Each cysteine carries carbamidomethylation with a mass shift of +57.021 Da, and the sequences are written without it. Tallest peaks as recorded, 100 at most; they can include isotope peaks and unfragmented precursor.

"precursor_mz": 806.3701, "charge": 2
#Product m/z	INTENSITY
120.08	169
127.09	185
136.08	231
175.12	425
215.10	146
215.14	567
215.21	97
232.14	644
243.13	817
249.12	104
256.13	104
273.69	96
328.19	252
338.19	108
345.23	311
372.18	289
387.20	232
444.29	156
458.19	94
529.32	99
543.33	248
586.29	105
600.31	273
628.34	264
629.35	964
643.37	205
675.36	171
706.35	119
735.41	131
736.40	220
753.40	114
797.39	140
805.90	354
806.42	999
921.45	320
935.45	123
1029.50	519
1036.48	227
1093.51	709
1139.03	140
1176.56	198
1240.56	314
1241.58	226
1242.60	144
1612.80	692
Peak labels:
y1 175.12
y2 232.14
y3 345.23
y4 444.29
y6 706.35
y8 921.45
y9 1036.48
y10 1093.51
y11 1240.56
b2 243.13
b3 372.18
y10-CH4SO 1029.50
y11-CH4SO 1176.56
a2 215.14
internal DV 215.10
internal DVI 328.19
imm. F 120.08
Match: LEEFGDSQM[+15.9949]DVIGR - 99%
Molecular formula: C67H106N18O26S
Matched intensity: 47%
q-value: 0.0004
Order not shown by the fragments: L1-E2, S7-Q8, M9-D10

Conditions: Sample species: Pseudomonas aeruginosa BWHPSA046. Lysate (1 mg/mL) incubated with CyC32yne 200 µM or DMSO overnight; click reaction with desthiobiotin-PEG3-azide; acetone precipitation; streptavidin enrichment; in-gel trypsin digestion; nanoLC-MS/MS on Q Exactive Plus (HCD). Experimental condition: strain: PAO1; material: total cell lysate; extract: streptavidin enrichment of desthiobiotin-clicked proteins. The digest was prepared with trypsin. For these measurements the instrument was Q Exactive Plus. These are deconvoluted peaks, so an ion of higher charge, the precursor included, can appear at its 1+ m/z.